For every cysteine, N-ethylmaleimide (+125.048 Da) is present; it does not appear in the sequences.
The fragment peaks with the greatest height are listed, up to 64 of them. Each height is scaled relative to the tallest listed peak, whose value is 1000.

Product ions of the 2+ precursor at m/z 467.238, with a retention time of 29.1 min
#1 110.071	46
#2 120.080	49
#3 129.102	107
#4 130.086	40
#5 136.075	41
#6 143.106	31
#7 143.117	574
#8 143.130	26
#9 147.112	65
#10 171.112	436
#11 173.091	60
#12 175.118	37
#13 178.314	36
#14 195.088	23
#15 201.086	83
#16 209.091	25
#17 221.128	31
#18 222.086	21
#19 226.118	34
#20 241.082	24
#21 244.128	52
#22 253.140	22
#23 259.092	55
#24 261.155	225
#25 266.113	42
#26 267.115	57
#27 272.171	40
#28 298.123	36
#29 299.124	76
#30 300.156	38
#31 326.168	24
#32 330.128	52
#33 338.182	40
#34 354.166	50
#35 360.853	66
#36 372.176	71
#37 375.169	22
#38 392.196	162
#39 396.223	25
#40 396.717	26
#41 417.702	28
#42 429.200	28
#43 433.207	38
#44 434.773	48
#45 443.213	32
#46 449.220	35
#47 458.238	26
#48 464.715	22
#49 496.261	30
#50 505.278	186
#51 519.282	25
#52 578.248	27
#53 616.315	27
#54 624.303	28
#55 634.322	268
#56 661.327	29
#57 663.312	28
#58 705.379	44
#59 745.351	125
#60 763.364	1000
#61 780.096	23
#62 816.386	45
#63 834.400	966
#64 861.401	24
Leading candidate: VAEELMNK, probability 0.99
Chemical formula: C39H68N10O14S; Calculated mass: 932.4637 Da; Cleavages seen: 7 of 7; Precursor neutral mass: 932.461 Da; Order taken from the database: none
Assigned peaks: [(763.36, "y6"), (834.40, "y7"), (143.12, "a2"), (171.11, "b2"), (634.32, "y5"), (261.16, "y2"), (505.28, "y4"), (392.20, "y3"), (745.35, "y6-18"), (129.10, "y1-18"), (201.09, "int AE"), (372.18, "int EEL"), (147.11, "y1"), (173.09, "int AE-28"), (259.09, "int EE"), (330.13, "int AEE"), (244.13, "y2-17"), (354.17, "int EEL-18"), (816.39, "y7-18"), (130.09, "y1-17"), (300.16, "b3"), (443.21, "int AEEL"), (429.20, "b4"), (417.70, "y7^2+"), (616.32, "y5-18"), (241.08, "int EE-18"), (253.14, "y4^2+"), (375.17, "y3-17")]

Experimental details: Species listed for the study: Yarrowia lipolytica and Rhodotorula toruloides. Conditions of this sample: strain: IFO0880; material: cells; method: label-free data-dependent acquisition, Orbitrap Fusion Lumos. The digest was prepared with trypsin. These are HCD spectra.